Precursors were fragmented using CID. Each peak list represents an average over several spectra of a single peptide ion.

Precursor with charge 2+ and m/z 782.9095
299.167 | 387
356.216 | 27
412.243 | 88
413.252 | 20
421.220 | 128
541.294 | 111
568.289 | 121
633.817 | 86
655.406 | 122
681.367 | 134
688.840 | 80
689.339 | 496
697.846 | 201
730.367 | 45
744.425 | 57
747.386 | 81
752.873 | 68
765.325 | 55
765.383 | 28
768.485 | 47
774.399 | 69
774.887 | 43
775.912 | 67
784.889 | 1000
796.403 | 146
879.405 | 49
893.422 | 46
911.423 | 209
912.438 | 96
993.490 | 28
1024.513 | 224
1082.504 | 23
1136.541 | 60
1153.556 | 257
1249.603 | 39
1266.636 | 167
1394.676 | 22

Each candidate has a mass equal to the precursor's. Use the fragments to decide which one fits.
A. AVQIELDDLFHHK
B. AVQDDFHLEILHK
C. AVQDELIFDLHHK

A (AVQIELDDLFHHK).

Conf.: 0.99
Peak annotations:
299.167 → b3
356.216 → internal IEL
412.243 → b4
413.252 → b4+i
421.220 → y3
541.294 → b5
568.289 → y4
633.817 → y10^2
681.367 → y5
688.840 → y11-H2O^2
689.339 → y11-NH3^2
697.846 → y11^2
747.386 → y12^2
774.399 → parent-NH3^2
774.887 → parent-NH3^2+i
796.403 → y6
893.422 → y7-H2O
911.423 → y7
912.438 → y7+i
1024.513 → y8
1136.541 → y9-NH3
1153.556 → y9
1249.603 → y10-NH3
1266.636 → y10
1394.676 → y11